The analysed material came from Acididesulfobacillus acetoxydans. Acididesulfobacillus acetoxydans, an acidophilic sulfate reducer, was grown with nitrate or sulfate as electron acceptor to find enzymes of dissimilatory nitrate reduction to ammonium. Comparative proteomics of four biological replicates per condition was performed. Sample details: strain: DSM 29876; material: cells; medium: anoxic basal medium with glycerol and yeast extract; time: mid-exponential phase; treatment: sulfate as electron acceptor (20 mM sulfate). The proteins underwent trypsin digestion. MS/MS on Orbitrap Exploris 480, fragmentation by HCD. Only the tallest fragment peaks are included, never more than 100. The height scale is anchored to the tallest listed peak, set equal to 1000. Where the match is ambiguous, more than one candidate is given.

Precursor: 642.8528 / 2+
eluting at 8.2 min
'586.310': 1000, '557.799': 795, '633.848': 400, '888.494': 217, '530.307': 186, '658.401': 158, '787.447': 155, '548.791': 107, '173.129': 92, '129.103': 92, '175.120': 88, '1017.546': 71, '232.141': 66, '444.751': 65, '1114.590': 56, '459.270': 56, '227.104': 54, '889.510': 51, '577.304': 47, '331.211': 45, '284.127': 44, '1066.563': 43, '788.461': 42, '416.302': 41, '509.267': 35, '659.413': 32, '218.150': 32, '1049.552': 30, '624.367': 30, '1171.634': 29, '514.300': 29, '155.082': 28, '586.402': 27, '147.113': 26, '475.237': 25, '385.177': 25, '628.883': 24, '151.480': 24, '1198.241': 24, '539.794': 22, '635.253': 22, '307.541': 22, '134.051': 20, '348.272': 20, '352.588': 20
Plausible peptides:
1. IGPETEKAQVGR 0.99
PTMs: none; Chemical formula: C54H93N17O19; Calculated mass: 1283.6834 Da; Precursor error: +6.0 ppm; Share of listed intensity explained: 81%; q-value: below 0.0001; Taxon: Acididesulfobacillus acetoxydans; Residues whose order the peaks leave open: none
Assignments: 175.120 (y1), 232.141 (y2), 331.211 (y3), 459.270 (y4), 530.307 (y5), 658.401 (y6), 787.447 (y7), 888.494 (y8), 444.751 (y8++), 1017.546 (y9), 509.267 (y9++), 1114.590 (y10), 557.799 (y10++), 586.310 (y11++), 548.791 (y10-H2O++), 577.304 (y11-H2O++), 633.848 (p-H2O++), 155.082 (int GP), 227.104 (int PE), 284.127 (int GPE)